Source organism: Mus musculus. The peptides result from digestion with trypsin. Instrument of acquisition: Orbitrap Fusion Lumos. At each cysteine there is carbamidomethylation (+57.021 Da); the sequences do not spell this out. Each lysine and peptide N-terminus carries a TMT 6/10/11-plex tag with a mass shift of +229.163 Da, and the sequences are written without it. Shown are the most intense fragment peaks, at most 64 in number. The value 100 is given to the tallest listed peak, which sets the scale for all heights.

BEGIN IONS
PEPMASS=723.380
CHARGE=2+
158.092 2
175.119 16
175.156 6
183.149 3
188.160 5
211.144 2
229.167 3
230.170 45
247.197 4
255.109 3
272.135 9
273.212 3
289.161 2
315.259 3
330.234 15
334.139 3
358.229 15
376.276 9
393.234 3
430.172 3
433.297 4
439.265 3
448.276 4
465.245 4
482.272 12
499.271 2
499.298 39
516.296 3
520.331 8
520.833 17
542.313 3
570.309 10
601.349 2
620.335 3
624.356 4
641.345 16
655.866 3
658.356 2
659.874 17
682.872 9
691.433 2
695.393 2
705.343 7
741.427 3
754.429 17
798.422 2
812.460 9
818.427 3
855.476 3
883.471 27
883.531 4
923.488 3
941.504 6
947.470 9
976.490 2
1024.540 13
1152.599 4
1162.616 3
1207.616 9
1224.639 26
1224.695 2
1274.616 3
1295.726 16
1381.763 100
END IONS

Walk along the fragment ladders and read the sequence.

Charge 2+ and m/z 723.380 put the neutral mass of the precursor at 1444.745 Da.

The y ions, taken from the C-terminus, build up from water plus a proton (19.018):
y1 175.119: +156.101 = R
y2 289.161: +114.042 = N
y4 499.298: +210.137 = a gap that fits L/I + P (order open)
y6 741.427: +242.129 = a gap that fits E + L/I (order open)
y7 812.460: +71.033 = A
y8 941.504: +129.044 = E
Gap from the last y ion to MH+: 504.25 = a gap that fits M(+15.99) + Q, after taking off the terminal +229.16 (order open)

b fragments, read from the N-terminus, starting with one proton (1.007):
b1 358.229: +357.222 = Q with the terminal +229.16
b ion 705.343: +347.114 = a gap that this step does not resolve
b ion 818.427: +113.084 = L/I
b ion 947.470: +129.043 = E

The complement of y 941.504 lies 147.03 from b 358.229: M(+15.99)

The steps fix QM[+15.9949]EALE<210.137>NR, where a mass stands for residues that they leave open. Any L could be I.

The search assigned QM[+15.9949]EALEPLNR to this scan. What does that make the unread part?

- PL: calculated 210.137, observed 210.137
Calculated mass 1444.755 Da; observed 1444.745 Da.

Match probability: 99%
Assigned peaks:
m/z 158.092: y_1-NH3
m/z 175.119: y_1
m/z 230.170: intact tag
m/z 272.135: y_2-NH3
m/z 289.161: y_2
m/z 330.234: a_1
m/z 358.229: b_1
m/z 482.272: y_4-NH3
m/z 499.298: y_4
m/z 570.309: b_3-CH4SO
m/z 641.345: b_4-CH4SO
m/z 705.343: b_4
m/z 741.427: y_6
m/z 754.429: b_5-CH4SO
m/z 812.460: y_7
m/z 818.427: b_5
m/z 883.471: b_6-CH4SO
m/z 923.488: y_8-H2O
m/z 941.504: y_8
m/z 947.470: b_6
m/z 1024.540: y_9-CH4SO